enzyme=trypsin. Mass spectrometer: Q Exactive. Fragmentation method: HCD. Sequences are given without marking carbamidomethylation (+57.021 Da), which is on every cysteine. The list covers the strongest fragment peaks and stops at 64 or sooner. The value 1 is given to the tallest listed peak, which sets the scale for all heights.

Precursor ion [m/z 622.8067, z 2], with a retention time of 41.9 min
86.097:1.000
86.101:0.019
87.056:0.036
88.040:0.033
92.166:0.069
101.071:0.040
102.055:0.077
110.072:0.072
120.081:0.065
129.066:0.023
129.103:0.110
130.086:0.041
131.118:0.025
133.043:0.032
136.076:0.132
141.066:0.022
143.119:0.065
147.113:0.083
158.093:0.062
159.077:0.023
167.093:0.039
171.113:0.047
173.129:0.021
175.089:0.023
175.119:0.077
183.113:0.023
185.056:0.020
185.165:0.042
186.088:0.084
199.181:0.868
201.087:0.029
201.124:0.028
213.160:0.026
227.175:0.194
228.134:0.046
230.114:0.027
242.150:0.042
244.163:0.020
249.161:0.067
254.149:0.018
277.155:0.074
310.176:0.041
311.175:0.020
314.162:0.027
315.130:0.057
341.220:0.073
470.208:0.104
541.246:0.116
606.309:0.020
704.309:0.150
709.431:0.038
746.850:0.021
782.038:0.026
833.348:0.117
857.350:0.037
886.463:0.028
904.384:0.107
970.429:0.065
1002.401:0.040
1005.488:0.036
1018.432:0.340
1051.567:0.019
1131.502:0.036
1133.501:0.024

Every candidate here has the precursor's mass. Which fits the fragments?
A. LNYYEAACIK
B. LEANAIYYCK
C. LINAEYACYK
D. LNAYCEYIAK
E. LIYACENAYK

Choice C (LINAEYACYK). How many b and y ions match? 3 for A, 3 for B, 11 for C, 3 for D and 5 for E.

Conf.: 0.99
Marked peaks: 86.097 -> imm L/I, 87.056 -> imm N, 102.055 -> imm E, 129.103 -> y1-H2O, 130.086 -> y1-NH3, 133.043 -> imm C(cam), 136.076 -> imm Y, 147.113 -> y1, 158.093 -> int NA-CO, 186.088 -> int NA, 199.181 -> a2, 201.087 -> int AE, 227.175 -> b2, 228.134 -> int IN, 310.176 -> y2, 315.130 -> int NAE, 341.220 -> b3, 470.208 -> y3, 541.246 -> y4, 704.309 -> y5, 833.348 -> y6, 904.384 -> y7, 1018.432 -> y8, 1131.502 -> y9